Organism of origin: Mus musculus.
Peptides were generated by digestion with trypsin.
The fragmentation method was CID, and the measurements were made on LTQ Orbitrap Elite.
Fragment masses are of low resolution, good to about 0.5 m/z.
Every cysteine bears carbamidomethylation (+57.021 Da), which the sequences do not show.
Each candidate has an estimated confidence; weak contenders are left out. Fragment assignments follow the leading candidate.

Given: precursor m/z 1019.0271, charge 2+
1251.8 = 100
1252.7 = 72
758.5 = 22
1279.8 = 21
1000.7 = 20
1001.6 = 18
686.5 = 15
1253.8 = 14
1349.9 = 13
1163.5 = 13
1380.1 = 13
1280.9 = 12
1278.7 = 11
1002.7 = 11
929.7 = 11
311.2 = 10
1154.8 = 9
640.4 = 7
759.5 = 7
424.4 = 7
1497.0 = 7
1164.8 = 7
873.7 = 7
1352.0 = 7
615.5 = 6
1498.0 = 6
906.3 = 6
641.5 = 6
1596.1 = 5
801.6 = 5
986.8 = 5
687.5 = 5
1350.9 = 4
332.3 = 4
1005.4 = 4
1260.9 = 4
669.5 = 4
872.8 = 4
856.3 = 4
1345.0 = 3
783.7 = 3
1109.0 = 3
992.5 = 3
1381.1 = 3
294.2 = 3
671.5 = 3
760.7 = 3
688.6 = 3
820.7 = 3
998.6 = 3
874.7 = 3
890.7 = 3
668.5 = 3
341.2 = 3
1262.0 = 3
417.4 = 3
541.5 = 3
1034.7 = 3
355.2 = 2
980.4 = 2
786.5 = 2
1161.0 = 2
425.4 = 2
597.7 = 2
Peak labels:
ion	m/z
y3+	332.3
b5+	541.5
y6-H2O+	597.7
y6+	615.5
y7-H2O+	668.5
y7-NH3+	669.5
b6-NH3+	671.5
y7+	686.5
y7+ isotope	687.5
y8-H2O+	783.7
y8+	801.6
y9+	872.8
y18++	906.3
y10+	929.7
y11+	1000.7
b10+	1109.0
y12+	1163.5
y13-H2O+	1260.9
y13-H2O+ isotope	1262.0
y13+	1278.7
y14+	1349.9
y14+ isotope	1350.9
b13+	1352.0
y15+	1497.0
y15+ isotope	1498.0
Best hit: LLSNLFAN(deam)YAGADAPADKGK (confidence 0.85); alternatively other (confidence 0.15)
Elemental formula: C91H141N23O30 | Mass error: +8.9 ppm | Cleavages seen: 12 of 19 | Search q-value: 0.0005 | Species: Mus musculus | Residues the ladder does not order: S3-L5, P15-D17, K18-K20